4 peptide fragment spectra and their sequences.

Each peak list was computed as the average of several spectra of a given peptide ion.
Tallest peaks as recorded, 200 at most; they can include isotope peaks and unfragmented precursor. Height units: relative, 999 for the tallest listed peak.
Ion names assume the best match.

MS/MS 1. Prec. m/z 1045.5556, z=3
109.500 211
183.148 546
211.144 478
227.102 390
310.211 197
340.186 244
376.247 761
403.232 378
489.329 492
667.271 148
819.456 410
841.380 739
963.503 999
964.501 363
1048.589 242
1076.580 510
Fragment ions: y3 at 403.232, y7 at 841.380, b1 at 376.247, b2 at 489.329, b5 at 819.456, b7 at 963.503, b8 at 1076.580, a8 at 1048.589, internal-PI-CO at 183.148, internal-PI at 211.144, internal-EP at 227.102, internal-LVP at 310.211, internal-PEI at 340.186, b7 13C at 964.501
Candidate peptides:
* [iTRAQ8plex]-AISQDSGLVPIVEPEILLDGEHDIDR: 90%

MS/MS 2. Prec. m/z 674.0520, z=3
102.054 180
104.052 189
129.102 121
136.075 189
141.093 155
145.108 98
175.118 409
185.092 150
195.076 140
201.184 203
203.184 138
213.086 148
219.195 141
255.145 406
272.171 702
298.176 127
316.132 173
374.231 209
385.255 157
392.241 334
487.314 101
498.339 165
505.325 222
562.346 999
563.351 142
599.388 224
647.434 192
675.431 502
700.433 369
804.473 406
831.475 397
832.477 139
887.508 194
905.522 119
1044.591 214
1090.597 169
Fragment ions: y1 at 175.118, y2 at 272.171, y3 at 385.255, y4 at 498.339, y5 at 599.388, y6 at 700.433, y7 at 831.475, y10 at 1044.591, b1 at 392.241, b2 at 505.325, b3 at 562.346, b5 at 804.473, b6 at 905.522, b9 at 1090.597, y2-NH3 at 255.145, b2-H2O at 487.314, b6-H2O at 887.508, immonium E at 102.054, immonium M at 104.052, b3 13C at 563.351, y7 13C at 832.477
Candidate peptides:
* [iTRAQ8plex]-SLGLETAGGVMTTLIPR: 99%

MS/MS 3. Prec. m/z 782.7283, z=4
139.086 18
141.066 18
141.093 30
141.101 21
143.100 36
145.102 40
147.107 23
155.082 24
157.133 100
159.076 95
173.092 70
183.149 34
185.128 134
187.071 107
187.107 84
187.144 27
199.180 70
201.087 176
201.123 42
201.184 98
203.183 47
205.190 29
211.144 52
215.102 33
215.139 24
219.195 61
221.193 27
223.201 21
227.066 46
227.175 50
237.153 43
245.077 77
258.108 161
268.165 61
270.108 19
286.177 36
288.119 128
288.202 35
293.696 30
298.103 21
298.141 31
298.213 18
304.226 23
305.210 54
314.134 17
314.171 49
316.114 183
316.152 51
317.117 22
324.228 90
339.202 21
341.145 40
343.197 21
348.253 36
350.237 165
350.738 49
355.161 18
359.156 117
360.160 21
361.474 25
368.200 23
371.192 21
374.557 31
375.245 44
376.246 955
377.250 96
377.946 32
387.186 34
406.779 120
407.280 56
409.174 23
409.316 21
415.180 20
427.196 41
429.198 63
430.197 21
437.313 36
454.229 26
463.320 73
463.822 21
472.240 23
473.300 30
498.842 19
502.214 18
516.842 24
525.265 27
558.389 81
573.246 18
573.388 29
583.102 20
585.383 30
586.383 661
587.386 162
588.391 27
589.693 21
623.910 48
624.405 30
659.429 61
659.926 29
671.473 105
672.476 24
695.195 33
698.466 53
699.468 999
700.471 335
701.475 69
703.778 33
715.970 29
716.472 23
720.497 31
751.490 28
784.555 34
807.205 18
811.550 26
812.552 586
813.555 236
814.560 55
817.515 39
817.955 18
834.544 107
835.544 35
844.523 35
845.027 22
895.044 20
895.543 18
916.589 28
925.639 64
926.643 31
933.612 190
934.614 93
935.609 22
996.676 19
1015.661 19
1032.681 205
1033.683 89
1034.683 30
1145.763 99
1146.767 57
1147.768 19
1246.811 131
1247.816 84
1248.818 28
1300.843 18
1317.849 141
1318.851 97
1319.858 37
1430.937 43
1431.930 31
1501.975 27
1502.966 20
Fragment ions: y2 at 288.202, y3 at 720.497, y4 at 834.544, y5 at 933.612, y6 at 1032.681, y6^2+ at 516.842, y7 at 1145.763, y7^2+ at 573.388, y8 at 1246.811, y8^2+ at 623.910, y9 at 1317.849, y9^2+ at 659.429, y10 at 1430.937, y10^2+ at 715.970, y11 at 1501.975, y11^2+ at 751.490, y13^2+ at 844.523, y14^2+ at 895.044, b1 at 376.246, b2 at 473.300, b3 at 586.383, b4 at 699.468, b5 at 812.552, b6 at 925.639, b7 at 996.676, y4-NH3 at 817.515, y5-NH3 at 916.589, y6-NH3 at 1015.661, a1 at 348.253, a3 at 558.389, a4 at 671.473, a5 at 784.555, internal-TG-H2O at 141.066, internal-AT-H2O at 155.082, internal-IA-CO at 157.133, internal-TG at 159.076, internal-AT at 173.092, internal-PL-CO at 183.149, internal-IA at 185.128, internal-GE at 187.071, internal-DV-CO at 187.107, internal-TL-CO at 187.144, internal-LL-CO at 199.180, internal-AE at 201.087, internal-VT at 201.123, internal-PL at 211.144, internal-DV at 215.102, internal-TL at 215.139, internal-ED-H2O at 227.066, internal-LL at 227.175, internal-ED at 245.077, internal-GEA at 258.108, internal-LAT-H2O at 268.165, internal-TGE-H2O at 270.108, internal-LAT at 286.177, internal-TGE at 288.119, internal-AED-H2O at 298.103, internal-DVT-H2O at 298.141, internal-IIA at 298.213, internal-IAE at 314.171, internal-AED at 316.114, internal-DVT at 316.152, internal-PLL at 324.228, internal-TGEA at 359.156, internal-GEAL at 371.192, internal-VTGE at 387.186, internal-AEDV at 415.180, internal-IAED at 429.198, internal-PLLI at 437.313, intact tag at 305.210, internal-AED 13C at 317.117, internal-TGEA 13C at 360.160, b1 13C at 377.250, internal-IAED 13C at 430.197, b3 13C at 587.386, b3 13C2 at 588.391, y8^2+ 13C at 624.405, y9^2+ 13C at 659.926, a4 13C at 672.476, b4 13C at 700.471, b4 13C2 at 701.475, y10^2+ 13C at 716.472, b5 13C at 813.555, b5 13C2 at 814.560, y4 13C at 835.544, y13^2+ 13C at 845.027, y14^2+ 13C at 895.543, b6 13C at 926.643, y5 13C at 934.614, y5 13C2 at 935.609, y6 13C at 1033.683, y6 13C2 at 1034.683, y7 13C at 1146.767, y7 13C2 at 1147.768, y8 13C at 1247.816, y8 13C2 at 1248.818, y9 13C at 1318.851, y9 13C2 at 1319.858, y10 13C at 1431.930, y11 13C at 1502.966
Candidate peptides:
* [iTRAQ8plex]-APLLIIAEDVTGEALATLVVNK[iTRAQ8plex]LR: 99%

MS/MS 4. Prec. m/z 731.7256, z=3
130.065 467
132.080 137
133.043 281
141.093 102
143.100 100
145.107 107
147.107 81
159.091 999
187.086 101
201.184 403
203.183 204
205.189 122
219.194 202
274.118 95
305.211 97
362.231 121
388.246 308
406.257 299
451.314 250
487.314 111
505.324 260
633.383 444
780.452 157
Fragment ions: y1 at 451.314, b1 at 406.257, b2 at 505.324, b3 at 633.383, b4 at 780.452, b2-H2O at 487.314, immonium C(cam) at 133.043, immonium W at 159.091, intact tag at 305.211
Candidate peptides:
* [iTRAQ8plex]-TVQFVDWC[Carbamidomethyl]PTGFK[iTRAQ8plex]: 90%

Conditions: Sample: Arabidopsis thaliana. Peptides were fragmented with HCD.